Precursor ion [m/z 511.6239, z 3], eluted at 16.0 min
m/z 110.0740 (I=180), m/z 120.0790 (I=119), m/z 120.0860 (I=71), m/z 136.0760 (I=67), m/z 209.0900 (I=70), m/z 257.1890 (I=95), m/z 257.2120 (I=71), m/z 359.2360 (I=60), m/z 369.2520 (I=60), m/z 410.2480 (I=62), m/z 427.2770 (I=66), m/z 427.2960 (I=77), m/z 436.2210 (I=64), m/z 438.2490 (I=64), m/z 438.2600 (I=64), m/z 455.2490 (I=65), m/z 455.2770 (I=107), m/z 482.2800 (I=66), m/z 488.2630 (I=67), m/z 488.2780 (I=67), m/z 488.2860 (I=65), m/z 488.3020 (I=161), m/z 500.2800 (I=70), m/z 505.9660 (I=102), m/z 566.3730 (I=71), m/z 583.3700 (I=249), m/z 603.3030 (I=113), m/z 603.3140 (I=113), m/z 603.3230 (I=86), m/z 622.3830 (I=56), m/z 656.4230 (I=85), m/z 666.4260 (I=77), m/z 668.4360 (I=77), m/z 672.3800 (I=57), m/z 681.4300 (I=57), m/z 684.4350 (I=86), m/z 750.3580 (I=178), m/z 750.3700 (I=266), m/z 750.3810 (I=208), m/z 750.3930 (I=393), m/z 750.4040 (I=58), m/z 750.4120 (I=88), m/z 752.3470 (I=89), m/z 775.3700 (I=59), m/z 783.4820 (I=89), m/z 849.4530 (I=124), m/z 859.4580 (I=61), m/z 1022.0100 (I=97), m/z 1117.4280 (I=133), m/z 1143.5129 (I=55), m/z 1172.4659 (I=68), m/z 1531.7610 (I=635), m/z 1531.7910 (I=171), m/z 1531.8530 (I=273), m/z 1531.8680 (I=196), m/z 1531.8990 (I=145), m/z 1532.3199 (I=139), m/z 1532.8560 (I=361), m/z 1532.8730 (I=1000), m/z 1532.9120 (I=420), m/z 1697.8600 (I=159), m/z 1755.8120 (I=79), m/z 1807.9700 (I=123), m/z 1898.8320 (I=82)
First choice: QRGLKTVFDEAIR [0.99]
Modifications: none | Elemental formula: C67H113N21O20 | Monoisotopic mass: 1531.8471 Da | Mass error: +1.8 ppm | Share of listed intensity explained: 26% | Precursor neutral mass: 1531.850 Da | Order not fixed by the main ion series: Q1-L4, A11-R13
Peak annotations: p 1532.8730, b5 583.3700, y6 750.3810, y7 849.4530, immonium F 120.0790, y5 603.3140, b4 455.2770, b7 783.4820, a4 427.2770, y4 488.2860, b4-NH3 438.2490, y3 359.2360

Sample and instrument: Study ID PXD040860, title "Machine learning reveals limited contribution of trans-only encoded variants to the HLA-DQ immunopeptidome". The sample was sourced from Homo sapiens. HLA-DQ-bound peptides were purified with an HLA-DQ-specific antibody from 16 HLA-homozygous B lymphoblastoid cell lines covering 14 frequent HLA-DQ molecules. The data were used to train and evaluate a peptide presentation predictor and to test whether trans-only HLA-DQ alpha/beta variants contribute to the HLA-DQ immunopeptidome. Each cell line's eluate was fractionated by reversed-phase HPLC, and each fraction was run separately. The sample: run type: fraction series; strain: IHW09063; material: HLA-homozygous B lymphoblastoid cells; medium: RPMI with 15% fetal bovine serum and sodium pyruvate; extract: HLA-DQ-bound peptides (SPVL3 antibody affinity eluate); fraction: RP-HPLC fraction 21. The peptides were measured without protease digestion. The instrument was TripleTOF 5600.